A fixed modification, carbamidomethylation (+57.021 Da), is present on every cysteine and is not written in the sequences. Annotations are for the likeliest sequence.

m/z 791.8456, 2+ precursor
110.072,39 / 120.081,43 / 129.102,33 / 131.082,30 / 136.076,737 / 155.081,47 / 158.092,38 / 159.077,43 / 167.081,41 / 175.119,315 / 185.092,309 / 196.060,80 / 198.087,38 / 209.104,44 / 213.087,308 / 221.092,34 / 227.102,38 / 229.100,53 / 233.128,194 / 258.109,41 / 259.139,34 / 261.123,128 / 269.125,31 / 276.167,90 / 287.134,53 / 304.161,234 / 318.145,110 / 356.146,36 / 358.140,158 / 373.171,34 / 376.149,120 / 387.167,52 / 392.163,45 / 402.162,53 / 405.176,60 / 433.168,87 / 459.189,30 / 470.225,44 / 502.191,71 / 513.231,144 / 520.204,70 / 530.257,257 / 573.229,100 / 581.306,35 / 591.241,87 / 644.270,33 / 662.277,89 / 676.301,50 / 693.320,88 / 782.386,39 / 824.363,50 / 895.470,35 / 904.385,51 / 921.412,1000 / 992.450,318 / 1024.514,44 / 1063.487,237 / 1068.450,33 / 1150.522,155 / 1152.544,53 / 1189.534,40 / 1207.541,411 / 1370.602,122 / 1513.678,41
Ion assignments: int SA-CO = 131.082; Imm-Y = 136.076; y1-NH3 = 158.092; int SA = 159.077; y1 = 175.119; a2 = 185.092; b2 = 213.087; int YG = 221.092; int PE = 227.102; int PM = 229.100; int PY-CO = 233.128; int PY = 261.123; y2-NH3 = 287.134; y2 = 304.161; int PYG = 318.145; int PEE = 356.146; b3-H2O = 358.140; b3 = 376.149; int PMY = 392.163; a4 = 405.176; b4 = 433.168; b5-H2O = 502.191; y4-NH3 = 513.231; b5 = 520.204; y4 = 530.257; b6-H2O = 573.229; b6 = 591.241; b7-H2O = 644.270; b7 = 662.277; y5 = 693.320; y6 = 824.363; y7-NH3 = 904.385; y7 = 921.412; y8 = 992.450; y9 = 1063.487; y10 = 1150.522; y11-H2O = 1189.534; y11 = 1207.541; y12 = 1370.602
Plausible peptides:
1) DPYGSAAPMYPEER - 99%
Molecular formula: C69H99N17O24S
Calculated monoisotopic mass: 1581.6770 Da
Precursor mass error: -0.2 ppm
Explained intensity: 85%
Cleavages seen: 11 of 13
Precursor neutral mass: 1581.677 Da

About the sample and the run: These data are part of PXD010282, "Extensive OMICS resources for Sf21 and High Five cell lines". The study's record names Spodoptera frugiperda and Trichoplusia ni. Proteolytic enzyme: trypsin. Fragments with a clear isotope pattern were recalculated as singly charged ions.